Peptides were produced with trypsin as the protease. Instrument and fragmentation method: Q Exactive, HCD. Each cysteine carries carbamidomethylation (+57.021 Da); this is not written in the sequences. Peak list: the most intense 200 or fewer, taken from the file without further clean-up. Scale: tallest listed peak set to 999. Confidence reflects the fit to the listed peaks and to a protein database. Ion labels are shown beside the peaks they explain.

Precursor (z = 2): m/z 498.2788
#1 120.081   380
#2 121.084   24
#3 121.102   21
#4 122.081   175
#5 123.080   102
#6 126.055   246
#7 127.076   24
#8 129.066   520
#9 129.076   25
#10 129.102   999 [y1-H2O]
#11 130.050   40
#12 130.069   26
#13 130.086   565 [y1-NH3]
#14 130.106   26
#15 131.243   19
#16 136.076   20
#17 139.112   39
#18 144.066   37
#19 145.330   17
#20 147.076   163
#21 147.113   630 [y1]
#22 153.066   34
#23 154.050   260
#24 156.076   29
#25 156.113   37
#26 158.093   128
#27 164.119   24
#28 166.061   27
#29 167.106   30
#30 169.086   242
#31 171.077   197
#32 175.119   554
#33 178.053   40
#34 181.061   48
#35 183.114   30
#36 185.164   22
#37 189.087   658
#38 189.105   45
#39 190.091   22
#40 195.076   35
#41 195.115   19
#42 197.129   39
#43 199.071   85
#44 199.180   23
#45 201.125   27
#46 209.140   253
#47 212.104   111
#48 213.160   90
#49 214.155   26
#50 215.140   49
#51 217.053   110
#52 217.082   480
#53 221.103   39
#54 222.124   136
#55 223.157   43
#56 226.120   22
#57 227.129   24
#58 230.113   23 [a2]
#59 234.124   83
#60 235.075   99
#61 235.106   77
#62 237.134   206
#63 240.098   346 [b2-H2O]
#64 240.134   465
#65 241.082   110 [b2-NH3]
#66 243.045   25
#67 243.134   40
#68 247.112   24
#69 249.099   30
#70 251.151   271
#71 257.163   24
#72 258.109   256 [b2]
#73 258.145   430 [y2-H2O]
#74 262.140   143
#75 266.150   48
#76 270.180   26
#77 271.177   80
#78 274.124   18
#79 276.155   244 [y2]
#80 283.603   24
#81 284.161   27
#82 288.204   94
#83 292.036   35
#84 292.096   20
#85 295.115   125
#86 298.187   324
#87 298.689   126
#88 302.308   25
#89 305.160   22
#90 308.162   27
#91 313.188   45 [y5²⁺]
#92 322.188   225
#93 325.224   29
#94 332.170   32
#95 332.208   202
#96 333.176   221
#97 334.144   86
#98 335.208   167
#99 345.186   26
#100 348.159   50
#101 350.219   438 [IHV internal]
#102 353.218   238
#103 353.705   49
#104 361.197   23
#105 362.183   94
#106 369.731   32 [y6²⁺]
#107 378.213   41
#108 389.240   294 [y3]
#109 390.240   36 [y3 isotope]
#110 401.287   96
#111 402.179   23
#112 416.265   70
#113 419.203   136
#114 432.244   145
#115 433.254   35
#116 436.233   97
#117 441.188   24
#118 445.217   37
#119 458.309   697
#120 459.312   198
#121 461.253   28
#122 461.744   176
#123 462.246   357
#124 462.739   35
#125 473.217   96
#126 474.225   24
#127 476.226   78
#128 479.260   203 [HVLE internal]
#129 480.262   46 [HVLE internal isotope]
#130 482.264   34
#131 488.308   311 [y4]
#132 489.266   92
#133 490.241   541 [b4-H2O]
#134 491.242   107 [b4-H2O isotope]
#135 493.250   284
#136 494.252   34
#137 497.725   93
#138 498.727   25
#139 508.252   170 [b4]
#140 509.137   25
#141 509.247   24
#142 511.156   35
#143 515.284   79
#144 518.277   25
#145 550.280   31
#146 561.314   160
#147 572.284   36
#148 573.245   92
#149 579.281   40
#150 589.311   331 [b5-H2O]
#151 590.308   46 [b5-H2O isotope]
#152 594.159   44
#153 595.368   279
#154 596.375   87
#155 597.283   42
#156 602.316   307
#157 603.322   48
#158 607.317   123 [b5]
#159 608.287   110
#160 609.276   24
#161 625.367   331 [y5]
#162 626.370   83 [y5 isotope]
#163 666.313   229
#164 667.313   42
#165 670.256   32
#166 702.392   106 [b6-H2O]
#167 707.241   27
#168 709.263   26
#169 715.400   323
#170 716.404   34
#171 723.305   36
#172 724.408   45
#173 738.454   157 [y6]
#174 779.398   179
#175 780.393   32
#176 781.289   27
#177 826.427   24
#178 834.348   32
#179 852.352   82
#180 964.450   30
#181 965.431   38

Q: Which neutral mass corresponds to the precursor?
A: It comes to 994.543 Da, via (m/z − 1.00728) × 2.

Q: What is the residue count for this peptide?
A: It contains 8 residues.

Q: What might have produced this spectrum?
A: EQIHVLEK
Conf.: 99%